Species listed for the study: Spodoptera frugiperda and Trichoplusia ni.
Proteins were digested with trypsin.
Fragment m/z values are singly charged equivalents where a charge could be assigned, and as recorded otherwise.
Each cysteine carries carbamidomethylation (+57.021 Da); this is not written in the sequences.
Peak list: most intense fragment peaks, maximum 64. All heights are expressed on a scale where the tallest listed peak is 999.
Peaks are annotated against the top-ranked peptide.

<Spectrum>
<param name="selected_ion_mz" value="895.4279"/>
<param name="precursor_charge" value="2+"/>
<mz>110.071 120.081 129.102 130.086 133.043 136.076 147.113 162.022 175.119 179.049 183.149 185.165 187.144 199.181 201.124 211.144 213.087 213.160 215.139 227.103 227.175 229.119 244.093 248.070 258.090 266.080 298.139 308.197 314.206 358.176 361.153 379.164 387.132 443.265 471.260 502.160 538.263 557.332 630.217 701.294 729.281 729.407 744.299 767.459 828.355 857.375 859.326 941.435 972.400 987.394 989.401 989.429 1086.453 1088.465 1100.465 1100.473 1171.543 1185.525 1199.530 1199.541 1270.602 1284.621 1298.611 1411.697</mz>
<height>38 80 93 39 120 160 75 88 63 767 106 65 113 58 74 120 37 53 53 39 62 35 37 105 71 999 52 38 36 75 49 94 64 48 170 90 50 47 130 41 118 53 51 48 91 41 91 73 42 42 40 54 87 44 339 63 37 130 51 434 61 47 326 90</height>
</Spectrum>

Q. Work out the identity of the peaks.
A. 133.043 (imm. C(cam)) | 136.076 (imm. Y) | 179.049 (y1) | 183.149 (a2) | 185.165 (internal-VL-CO) | 199.181 (internal-LL-CO) | 201.124 (internal-LS) | 211.144 (b2) | 213.160 (internal-VL) | 227.175 (internal-LL) | 244.093 (internal-DQ) | 248.070 (y2-H2O) | 258.090 (internal-PC) | 266.080 (y2) | 308.197 (b3) | 314.206 (internal-LLS) | 358.176 (internal-PPY) | 361.153 (y3-H2O) | 379.164 (y3) | 387.132 (internal-PCE) | 443.265 (a4) | 471.260 (b4) | 502.160 (internal-PCED) | 630.217 (internal-PCEDQ) | 744.299 (internal-PPYPCE) | 1100.473 (b9) | 1171.543 (a10) | 1199.541 (b10) | 1298.611 (b11) | 1411.697 (b12)

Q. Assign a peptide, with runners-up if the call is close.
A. LPPYPCEDQVVLLSC [99%]

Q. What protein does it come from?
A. NAD(P)H-hydrate epimerase (SFRICE_017763, A0A2H1VD52, Spodoptera frugiperda), residues 251 to 265; the same sequence is also encoded elsewhere (other genes: 1).

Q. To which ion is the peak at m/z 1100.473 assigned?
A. At m/z 1100.473: b9, corresponding to the first 9 residues (LPPYPCEDQ), charge 1+.

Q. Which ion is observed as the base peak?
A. The ion at m/z 266.080 is y2, corresponding to the last 2 residues (SC), charge 1+.